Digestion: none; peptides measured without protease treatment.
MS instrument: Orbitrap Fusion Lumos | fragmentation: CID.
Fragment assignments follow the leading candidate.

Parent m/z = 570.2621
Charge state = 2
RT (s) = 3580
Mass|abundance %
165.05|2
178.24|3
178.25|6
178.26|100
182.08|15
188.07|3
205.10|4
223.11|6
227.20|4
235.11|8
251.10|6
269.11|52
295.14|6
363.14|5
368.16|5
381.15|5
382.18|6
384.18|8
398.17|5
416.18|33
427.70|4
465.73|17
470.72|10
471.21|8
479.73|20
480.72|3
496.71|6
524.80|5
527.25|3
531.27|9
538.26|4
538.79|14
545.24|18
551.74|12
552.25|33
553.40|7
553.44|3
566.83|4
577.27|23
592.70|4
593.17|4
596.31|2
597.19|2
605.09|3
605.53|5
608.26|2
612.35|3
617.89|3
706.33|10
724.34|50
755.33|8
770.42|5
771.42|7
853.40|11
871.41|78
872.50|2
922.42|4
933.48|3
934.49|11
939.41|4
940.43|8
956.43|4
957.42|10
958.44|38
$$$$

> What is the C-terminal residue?
Y = tyrosine.

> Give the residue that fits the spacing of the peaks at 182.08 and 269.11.
Gap 87.03: serine (S), residue mass 87.03.

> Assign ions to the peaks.
182.08 = y1 | 269.11 = y2 | 416.18 = y3 | 381.15 = b3 | 577.27 = b5 | 724.34 = b6 | 871.41 = b7 | 958.44 = b8 | 479.73 = b8²⁺ | 251.10 = y2-H2O | 398.17 = y3-H2O | 545.24 = y4-H2O | 363.14 = b3-H2O | 706.33 = b6-H2O | 853.40 = b7-H2O | 427.70 = b7-NH3²⁺ | 940.43 = b8-H2O | 470.72 = b8-H2O²⁺ | 471.21 = b8-NH3²⁺ | 235.11 = internal FS | 295.14 = internal FF | 382.18 = internal FFS

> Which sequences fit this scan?
EHNPVFFSY (confidence 0.99)

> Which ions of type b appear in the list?
b3, b5, b6, b7 and b8.

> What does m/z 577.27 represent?
m/z 577.27 is identified as b5, representing the first 5 residues (EHNPV), charge 1+.

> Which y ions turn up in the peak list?
y1, y2 and y3.